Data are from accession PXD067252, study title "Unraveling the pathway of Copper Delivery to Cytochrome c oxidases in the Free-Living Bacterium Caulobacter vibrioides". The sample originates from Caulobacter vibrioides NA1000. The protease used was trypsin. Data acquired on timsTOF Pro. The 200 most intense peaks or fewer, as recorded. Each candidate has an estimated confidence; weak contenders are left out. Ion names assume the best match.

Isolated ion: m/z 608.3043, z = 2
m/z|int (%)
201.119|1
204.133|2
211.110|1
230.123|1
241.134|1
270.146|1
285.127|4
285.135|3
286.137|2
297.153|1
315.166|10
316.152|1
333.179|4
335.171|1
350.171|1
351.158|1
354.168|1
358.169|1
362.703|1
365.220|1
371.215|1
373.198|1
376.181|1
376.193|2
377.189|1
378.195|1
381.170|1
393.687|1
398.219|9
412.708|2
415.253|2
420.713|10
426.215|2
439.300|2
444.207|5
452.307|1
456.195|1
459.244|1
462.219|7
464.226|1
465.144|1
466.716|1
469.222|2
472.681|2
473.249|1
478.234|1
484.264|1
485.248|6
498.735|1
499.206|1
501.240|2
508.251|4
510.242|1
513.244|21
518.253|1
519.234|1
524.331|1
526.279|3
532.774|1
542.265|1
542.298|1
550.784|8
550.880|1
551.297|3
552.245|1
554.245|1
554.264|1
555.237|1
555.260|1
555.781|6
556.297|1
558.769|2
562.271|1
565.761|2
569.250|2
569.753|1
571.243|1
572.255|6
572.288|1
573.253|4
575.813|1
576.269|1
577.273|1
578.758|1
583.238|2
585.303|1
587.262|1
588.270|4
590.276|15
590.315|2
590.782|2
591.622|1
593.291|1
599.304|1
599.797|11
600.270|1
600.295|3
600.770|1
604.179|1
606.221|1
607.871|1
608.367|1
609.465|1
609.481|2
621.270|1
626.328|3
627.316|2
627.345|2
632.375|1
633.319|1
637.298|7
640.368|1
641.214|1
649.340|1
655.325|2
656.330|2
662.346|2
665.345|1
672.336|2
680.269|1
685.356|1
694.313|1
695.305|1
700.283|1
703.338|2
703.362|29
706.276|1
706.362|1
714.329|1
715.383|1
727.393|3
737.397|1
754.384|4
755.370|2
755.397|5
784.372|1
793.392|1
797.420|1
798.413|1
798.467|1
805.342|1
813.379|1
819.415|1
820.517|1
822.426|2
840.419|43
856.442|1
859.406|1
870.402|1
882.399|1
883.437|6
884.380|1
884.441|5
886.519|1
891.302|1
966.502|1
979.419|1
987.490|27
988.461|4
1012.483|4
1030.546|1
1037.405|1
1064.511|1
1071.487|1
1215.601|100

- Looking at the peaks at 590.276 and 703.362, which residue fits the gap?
  The spacing comes out at 113.086. That corresponds to leucine or isoleucine (L/I), residue mass 113.084.

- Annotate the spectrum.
  y2 = 204.133, b2-H2O = 211.110, FH internal = 285.135, y3-H2O = 315.166, y3-NH3 = 316.152, y3 = 333.179, b3-H2O = 358.169, b3 = 376.181, LFH internal = 398.219, y7++ = 420.713, y4-H2O = 444.207, y4 = 462.219, y8-H2O++ = 485.248, HIQE internal = 508.251, b4 = 513.244, FHIQ internal = 526.279, y9++ = 550.784, y5 = 590.276, parent-H2O++ = 599.304, parent-NH3++ = 599.797, parent-NH3++ iso1 = 600.295, b5 = 626.328, y6-H2O = 685.356, y6 = 703.362, b6 = 754.384, y7 = 840.419, b7 = 883.437, b7 iso1 = 884.441, y8 = 987.490, b8 = 1012.483, parent = 1215.601

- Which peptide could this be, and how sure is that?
  DLFHIQEEGK (prob. 0.99)

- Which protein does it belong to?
  Threonine--tRNA ligase (thrS, B8GZS7), residues 257 to 266.

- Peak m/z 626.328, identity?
  m/z 626.328 = b5; the first 5 residues (DLFHI), charge 1+.

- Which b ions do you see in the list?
  b3, b4, b5, b6, b7 and b8.

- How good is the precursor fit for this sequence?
  Calc. m/z 608.3039, error +0.7 ppm.